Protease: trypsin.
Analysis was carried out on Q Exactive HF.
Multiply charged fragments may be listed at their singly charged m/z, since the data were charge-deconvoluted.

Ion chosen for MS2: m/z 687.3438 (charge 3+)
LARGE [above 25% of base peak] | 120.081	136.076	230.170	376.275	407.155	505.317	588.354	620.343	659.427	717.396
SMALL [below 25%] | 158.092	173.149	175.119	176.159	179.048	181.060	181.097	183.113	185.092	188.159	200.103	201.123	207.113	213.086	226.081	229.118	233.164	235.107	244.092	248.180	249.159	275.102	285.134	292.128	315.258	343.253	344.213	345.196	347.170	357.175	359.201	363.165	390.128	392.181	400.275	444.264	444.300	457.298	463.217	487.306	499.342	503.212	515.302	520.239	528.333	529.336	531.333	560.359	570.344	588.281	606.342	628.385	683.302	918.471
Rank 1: YQDLYAQFISNPDEK[TMT6plex]
Probability: 0.99
Competing matches: nothing close
Modified residues: a TMT 6/10/11-plex tag on K15; Molecular formula: C91[13C]4H139N20[15N]O30; Precursor mass error: -0.3 ppm; Share of listed intensity explained: 66%; Observed mass: 2059.010 Da
Peak annotations: y1 376.275; y2 505.317; y3 620.343; y4 717.396; y4^2 359.201; y6 918.471; b2 292.128; b3 407.155; b4 520.239; b5 683.302; y2-H2O 487.306; b2-NH3 275.102; b3-NH3 390.128; b4-NH3 503.212; int. IS-H2O 183.113; int. PD-CO 185.092; int. AQ 200.103; int. IS 201.123; int. YA-CO 207.113; int. PD 213.086; int. DL 229.118; int. YA 235.107; int. QD 244.092; int. AQF 347.170; int. QDL 357.175; int. YAQ 363.165; int. DLY 392.181; int. DLYA 463.217; immonium F 120.081; immonium Y 136.076; whole tag 230.170